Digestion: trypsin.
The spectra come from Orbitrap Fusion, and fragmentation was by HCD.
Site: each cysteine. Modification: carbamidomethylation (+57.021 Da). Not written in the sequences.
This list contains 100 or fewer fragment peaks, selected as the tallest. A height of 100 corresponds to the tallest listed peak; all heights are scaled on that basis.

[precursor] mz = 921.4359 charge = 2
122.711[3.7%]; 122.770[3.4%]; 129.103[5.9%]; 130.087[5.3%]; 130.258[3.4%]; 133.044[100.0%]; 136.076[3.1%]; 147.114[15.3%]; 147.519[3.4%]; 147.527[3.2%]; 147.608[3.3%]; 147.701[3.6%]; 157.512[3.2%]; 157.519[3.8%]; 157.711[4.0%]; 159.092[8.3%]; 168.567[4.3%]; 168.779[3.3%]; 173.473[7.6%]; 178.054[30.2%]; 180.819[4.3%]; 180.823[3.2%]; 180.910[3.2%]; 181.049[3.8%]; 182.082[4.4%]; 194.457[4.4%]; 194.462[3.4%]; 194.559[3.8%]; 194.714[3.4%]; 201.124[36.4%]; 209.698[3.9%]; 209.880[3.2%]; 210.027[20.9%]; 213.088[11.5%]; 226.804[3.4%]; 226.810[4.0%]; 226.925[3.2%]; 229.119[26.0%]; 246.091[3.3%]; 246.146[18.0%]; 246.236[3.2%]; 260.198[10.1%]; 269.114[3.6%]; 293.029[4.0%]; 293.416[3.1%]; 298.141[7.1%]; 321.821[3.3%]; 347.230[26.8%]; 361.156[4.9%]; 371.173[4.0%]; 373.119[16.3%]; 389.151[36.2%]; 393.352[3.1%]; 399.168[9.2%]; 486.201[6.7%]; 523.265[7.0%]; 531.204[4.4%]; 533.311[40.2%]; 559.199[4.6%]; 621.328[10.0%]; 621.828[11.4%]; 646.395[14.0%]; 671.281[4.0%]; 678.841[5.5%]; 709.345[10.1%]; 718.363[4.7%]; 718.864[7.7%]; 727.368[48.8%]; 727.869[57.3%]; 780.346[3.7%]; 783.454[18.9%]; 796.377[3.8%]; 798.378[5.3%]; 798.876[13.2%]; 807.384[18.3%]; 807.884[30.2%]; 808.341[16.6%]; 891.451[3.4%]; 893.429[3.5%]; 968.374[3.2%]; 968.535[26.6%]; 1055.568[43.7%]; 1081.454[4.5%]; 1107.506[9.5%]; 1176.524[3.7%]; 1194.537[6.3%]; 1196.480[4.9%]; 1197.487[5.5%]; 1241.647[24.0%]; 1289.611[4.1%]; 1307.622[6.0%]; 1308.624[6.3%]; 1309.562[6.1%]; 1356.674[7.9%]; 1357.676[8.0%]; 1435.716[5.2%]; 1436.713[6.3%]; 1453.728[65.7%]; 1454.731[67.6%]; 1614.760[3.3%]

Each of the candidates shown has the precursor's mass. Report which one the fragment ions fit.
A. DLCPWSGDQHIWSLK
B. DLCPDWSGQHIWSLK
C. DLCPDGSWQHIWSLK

DLCPDWSGQHIWSLK (B).

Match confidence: high, 99%
Ions assigned:
129.103	y1-H2O
130.087	y1-NH3
133.044	immonium C(cam)
147.114	y1
159.092	immonium W
201.124	a2
213.088	internal PD
229.119	b2
260.198	y2
347.230	y3
361.156	a3
373.119	internal CPD
389.151	b3
399.168	internal PDW
486.201	b4
533.311	y4
559.199	internal CPDW
621.328	y10^2
621.828	y10^2 M+1
646.395	y5
671.281	internal PDWSGQ
678.841	y11^2
718.363	y12-H2O^2
718.864	y12-H2O^2 M+1
727.368	y12^2
727.869	y12^2 M+1
783.454	y6
798.378	y13-H2O^2
798.876	y13-NH3^2
807.384	y13^2
807.884	y13^2 M+1
968.535	y8
1055.568	y9
1196.480	b10
1197.487	b10 M+1
1241.647	y10
1309.562	b11
1356.674	y11
1357.676	y11 M+1
1435.716	y12-H2O
1436.713	y12-NH3
1453.728	y12
1454.731	y12 M+1